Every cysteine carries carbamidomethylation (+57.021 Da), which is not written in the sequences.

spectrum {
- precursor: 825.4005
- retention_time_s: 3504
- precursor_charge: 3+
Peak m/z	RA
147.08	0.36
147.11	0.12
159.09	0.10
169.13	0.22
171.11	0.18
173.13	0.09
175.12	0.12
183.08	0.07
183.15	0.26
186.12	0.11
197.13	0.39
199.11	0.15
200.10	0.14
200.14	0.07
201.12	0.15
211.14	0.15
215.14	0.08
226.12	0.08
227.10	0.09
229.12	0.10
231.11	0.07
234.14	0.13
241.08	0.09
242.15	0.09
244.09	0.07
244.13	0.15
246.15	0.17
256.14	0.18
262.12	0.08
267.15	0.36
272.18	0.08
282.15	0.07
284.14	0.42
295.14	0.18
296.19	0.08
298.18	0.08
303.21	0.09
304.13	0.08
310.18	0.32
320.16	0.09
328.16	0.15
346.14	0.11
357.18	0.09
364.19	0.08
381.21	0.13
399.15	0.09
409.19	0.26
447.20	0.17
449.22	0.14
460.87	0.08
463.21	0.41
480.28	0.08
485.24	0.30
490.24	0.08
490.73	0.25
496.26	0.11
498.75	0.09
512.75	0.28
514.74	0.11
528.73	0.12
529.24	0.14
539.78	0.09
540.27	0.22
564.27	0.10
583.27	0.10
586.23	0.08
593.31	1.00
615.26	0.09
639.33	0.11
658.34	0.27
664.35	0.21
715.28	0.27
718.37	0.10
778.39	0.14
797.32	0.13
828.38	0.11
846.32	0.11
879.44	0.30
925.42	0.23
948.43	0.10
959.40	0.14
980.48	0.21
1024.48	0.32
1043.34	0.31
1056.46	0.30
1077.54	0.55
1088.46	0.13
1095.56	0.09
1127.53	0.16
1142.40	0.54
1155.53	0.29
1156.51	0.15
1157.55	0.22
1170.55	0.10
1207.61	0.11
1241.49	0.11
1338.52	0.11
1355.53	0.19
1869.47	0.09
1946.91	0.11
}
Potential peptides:
#1 VPISGFHGDNMLEPTTNAPWYK: 0.99
Modified residues: none
Calculated monoisotopic mass: 2473.1736 Da
Error: +2.4 ppm
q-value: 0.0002
Source protein: Elongation factor 1-alpha (A0A6B9ESN0)
Residues: 145-166
Protein's organism: Madurella mycetomatis
Neutral mass: 2473.180 Da
Peptide ends: one end was not made by the enzyme
Order not fixed by the main ion series: V1-P2, I3-N10, L12-E13
Fragment matches:
147.08	y2-NH3++
147.11	y1
159.09	W immonium
169.13	a2
197.13	b2
298.18	int(PIS)
310.18	y2
447.20	int(PWY)
485.24	int(PTTNA)
496.26	y3
512.75	b10++
593.31	y4
639.33	int(PISGFH)
664.35	y5
778.39	y6
879.44	y7
980.48	y8
1024.48	b10
1077.54	y9
1127.53	a11
1155.53	b11

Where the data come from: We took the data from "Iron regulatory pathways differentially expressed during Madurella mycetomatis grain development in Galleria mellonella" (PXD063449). Sample from Madurella mycetomatis. Recorded for this sample: strain: MM55; material: mycelia; treatment: iron limitation; time: 7 days; medium: iron-deplete yeast nitrogen base with glucose and glutamine, pH 6.5; extract: SDS lysate, FASP tryptic digest. The digesting enzyme was trypsin. Peptides were fragmented with HCD and the spectra were recorded on Q Exactive.